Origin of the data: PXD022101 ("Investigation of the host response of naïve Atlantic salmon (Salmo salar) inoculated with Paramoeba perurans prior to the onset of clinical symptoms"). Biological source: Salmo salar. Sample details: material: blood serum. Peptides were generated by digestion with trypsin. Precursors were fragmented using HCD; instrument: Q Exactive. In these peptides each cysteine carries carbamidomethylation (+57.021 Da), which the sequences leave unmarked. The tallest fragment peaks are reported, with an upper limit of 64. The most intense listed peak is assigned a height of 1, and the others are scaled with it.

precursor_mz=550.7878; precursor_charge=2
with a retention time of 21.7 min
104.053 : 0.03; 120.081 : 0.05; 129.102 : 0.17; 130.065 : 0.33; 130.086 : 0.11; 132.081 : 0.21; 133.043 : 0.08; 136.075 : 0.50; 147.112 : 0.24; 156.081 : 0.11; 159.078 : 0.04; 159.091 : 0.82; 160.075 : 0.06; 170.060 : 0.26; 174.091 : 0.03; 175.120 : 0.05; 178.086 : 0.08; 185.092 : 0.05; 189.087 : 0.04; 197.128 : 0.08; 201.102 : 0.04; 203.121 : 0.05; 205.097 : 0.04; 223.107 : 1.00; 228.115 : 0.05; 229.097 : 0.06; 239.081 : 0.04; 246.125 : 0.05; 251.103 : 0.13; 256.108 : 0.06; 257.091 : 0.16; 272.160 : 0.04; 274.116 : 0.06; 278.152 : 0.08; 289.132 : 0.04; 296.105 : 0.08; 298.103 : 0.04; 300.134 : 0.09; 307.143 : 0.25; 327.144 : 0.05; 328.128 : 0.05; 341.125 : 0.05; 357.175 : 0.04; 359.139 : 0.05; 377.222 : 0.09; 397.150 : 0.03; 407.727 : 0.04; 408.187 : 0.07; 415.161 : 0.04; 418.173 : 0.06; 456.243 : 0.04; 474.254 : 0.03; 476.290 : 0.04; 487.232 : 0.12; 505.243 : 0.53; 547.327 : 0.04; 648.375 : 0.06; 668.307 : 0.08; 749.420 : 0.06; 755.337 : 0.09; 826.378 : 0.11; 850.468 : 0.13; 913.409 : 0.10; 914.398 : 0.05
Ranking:
1) SYTTTAVVMK	confident
Elemental formula: C48H81N11O16S; Calculated mass: 1099.5583 Da; Mass error: +2.5 ppm; Intensity explained: 35%; Backbone bonds with an ion: 8 of 9; Specificity: one end was not made by the enzyme; Order not fixed by the main ion series: S1-Y2
Labelled peaks: {"104.053": "imm M", "129.102": "y1-H2O", "130.086": "y1-NH3", "136.075": "imm Y", "147.112": "y1", "223.107": "a2", "251.103": "b2", "272.160": "TAV internal", "278.152": "y2", "377.222": "y3", "476.290": "y4", "547.327": "y5", "648.375": "y6", "749.420": "y7", "850.468": "y8"}